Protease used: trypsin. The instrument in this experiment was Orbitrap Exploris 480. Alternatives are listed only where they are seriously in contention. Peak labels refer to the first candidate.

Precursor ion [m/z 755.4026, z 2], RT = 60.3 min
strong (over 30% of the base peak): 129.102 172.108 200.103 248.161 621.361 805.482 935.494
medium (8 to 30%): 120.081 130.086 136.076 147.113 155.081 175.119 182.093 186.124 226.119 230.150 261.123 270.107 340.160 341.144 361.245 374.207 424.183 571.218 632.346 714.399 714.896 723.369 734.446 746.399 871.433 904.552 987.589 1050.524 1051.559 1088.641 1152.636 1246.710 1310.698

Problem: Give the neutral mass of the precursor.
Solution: 1508.791 Da, calculated as (m/z − 1.00728) × 2.

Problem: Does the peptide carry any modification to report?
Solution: Yes. What should be reported: oxidation on M6.

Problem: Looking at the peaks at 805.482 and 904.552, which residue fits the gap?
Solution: The interval measures 99.070 and matches valine (V), residue mass 99.068.

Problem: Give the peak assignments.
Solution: 129.102 -> y1-H2O | 130.086 -> y1-NH3 | 136.076 -> Y immonium | 147.113 -> y1 | 172.108 -> a2 | 182.093 -> b2-H2O | 200.103 -> b2 | 230.150 -> y2-H2O | 248.161 -> y2 | 261.123 -> int. PY | 270.107 -> b3-NH3 | 340.160 -> b4-H2O | 341.144 -> b4-NH3 | 361.245 -> y3 | 374.207 -> int. LPY | 621.361 -> y5 | 734.446 -> y6 | 746.399 -> parent-H2O^2 | 805.482 -> y7 | 871.433 -> b9-H2O | 904.552 -> y8 | 987.589 -> y9-CH4SO | 1088.641 -> y10-CH4SO | 1152.636 -> y10 | 1246.710 -> y12-CH4SO | 1310.698 -> y12

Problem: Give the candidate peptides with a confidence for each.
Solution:
- QASATM(ox)VALPYITK | 0.99

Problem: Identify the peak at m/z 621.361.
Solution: m/z 621.361, ion y5, the last 5 residues (PYITK), charge 1+.

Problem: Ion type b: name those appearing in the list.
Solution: b2.

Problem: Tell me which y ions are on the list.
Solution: y1, y2, y3, y5, y6, y7, y8, y10 and y12.